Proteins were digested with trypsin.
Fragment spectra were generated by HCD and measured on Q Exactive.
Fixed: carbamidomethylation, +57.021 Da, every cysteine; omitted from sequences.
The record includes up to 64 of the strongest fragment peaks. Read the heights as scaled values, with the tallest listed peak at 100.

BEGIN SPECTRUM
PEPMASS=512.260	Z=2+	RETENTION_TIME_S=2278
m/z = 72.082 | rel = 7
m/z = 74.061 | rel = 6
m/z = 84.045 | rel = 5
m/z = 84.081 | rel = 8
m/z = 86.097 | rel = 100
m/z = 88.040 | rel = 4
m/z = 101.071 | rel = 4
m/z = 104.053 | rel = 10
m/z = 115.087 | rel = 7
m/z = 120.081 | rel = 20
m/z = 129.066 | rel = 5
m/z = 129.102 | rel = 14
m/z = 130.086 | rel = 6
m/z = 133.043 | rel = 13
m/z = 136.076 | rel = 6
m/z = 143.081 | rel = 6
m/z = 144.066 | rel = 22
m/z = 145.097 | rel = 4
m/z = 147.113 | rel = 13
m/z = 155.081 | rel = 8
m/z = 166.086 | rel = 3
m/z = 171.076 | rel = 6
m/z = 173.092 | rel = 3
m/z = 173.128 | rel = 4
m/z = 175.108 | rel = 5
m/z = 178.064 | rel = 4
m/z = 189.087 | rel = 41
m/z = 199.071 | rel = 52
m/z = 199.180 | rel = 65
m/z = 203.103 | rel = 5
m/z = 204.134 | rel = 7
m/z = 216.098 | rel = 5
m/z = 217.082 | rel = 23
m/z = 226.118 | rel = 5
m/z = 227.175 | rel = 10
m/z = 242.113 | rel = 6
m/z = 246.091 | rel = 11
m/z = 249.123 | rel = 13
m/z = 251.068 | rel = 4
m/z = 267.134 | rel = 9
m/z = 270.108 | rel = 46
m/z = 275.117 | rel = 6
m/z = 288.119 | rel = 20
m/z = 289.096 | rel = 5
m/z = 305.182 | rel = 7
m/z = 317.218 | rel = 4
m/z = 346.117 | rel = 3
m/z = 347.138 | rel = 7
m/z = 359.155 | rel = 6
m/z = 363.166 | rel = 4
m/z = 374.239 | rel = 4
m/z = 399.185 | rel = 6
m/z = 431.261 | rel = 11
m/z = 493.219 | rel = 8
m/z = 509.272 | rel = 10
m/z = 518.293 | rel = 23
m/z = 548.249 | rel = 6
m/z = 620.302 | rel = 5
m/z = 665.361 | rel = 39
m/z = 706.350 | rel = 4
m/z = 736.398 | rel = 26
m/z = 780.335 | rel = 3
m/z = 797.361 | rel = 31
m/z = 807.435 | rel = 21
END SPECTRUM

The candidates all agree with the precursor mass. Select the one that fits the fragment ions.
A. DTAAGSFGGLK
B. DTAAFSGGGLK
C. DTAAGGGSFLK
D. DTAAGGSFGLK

It's B: DTAAFSGGGLK. b and y ion matches: 9 for A, 11 for B, 7 for C and 8 for D.

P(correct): 0.99
Interpreted peaks:
* 74.061 = Imm-T
* 84.081 = Imm-K-NH3
* 86.097 = Imm-L/I
* 88.040 = a1
* 115.087 = internal-AA-CO
* 120.081 = Imm-F
* 129.102 = y1-H2O
* 130.086 = y1-NH3
* 143.081 = internal-AA
* 145.097 = internal-TA-CO
* 147.113 = y1
* 155.081 = internal-TA-H2O
* 173.092 = internal-TA
* 189.087 = a2
* 199.071 = b2-H2O
* 217.082 = b2
* 270.108 = b3-H2O
* 288.119 = b3
* 317.218 = y3
* 359.155 = b4
* 363.166 = internal-AFSG
* 374.239 = y4
* 431.261 = y5
* 518.293 = y6
* 665.361 = y7
* 736.398 = y8
* 807.435 = y9